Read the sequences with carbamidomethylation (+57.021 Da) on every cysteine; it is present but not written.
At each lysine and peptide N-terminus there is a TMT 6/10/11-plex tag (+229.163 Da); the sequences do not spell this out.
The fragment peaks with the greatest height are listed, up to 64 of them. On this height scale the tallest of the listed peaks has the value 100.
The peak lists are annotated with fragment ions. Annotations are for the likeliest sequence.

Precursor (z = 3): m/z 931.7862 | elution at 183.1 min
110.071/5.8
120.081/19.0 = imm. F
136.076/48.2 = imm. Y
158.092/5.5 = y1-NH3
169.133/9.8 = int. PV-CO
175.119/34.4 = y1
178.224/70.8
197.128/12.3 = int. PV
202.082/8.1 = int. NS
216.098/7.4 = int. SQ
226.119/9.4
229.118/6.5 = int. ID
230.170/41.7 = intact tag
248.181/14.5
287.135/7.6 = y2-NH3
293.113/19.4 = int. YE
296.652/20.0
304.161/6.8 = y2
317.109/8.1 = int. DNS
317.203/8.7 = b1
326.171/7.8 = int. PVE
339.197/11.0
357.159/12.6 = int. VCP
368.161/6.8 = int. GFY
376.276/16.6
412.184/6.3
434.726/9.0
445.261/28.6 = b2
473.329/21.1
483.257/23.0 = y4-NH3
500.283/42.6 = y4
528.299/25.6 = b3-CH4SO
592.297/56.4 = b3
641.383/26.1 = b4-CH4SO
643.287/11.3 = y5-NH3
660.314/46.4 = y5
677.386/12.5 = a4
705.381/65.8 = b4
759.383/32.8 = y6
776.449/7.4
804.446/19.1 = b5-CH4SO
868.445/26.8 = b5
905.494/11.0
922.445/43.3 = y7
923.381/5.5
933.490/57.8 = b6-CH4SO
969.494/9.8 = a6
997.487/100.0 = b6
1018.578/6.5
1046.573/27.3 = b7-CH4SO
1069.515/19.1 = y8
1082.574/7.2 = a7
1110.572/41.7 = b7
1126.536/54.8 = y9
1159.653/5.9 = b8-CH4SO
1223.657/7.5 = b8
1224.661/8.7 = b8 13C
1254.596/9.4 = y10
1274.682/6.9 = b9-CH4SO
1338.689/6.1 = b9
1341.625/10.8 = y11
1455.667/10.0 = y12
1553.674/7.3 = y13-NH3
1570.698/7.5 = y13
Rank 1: SQM[+15.9949]IYEIIDNSQGFYVCPVER
ID confidence: secure
Modifications: oxidation on M3
Elemental formula: C120[13C]4H190N29[15N]O39S2
Calculated monoisotopic mass: 2792.3352 Da
Cleavages seen: 19 of 20
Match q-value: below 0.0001
Protein: Phosphoserine aminotransferase (Psat1, Q99K85)
Position in protein: 275-295
Observed mass: 2792.337 Da

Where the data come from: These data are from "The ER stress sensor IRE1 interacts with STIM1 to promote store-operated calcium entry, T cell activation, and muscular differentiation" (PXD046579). The origin of the sample is Mus musculus. Phosphoproteomic comparison of IRE1 knockout mouse embryonic fibroblasts with knockout cells re-expressing HA-tagged IRE1, grown in 25 mM glucose medium. Biological replicates of both genotypes were TMT-labelled, pooled and analysed in a single multiplexed run after phosphopeptide enrichment. Recorded for this sample: strain: mouse embryonic fibroblasts; material: cells; medium: 25 mM glucose medium; extract: Fe-NTA phosphopeptide enrichment; mixed genotypes: IRE1 knockout and IRE1 knockout with IRE1-HA re-expression. The peptides come from proteins digested with trypsin. Mass spectrometer Orbitrap Fusion Lumos, fragmentation HCD.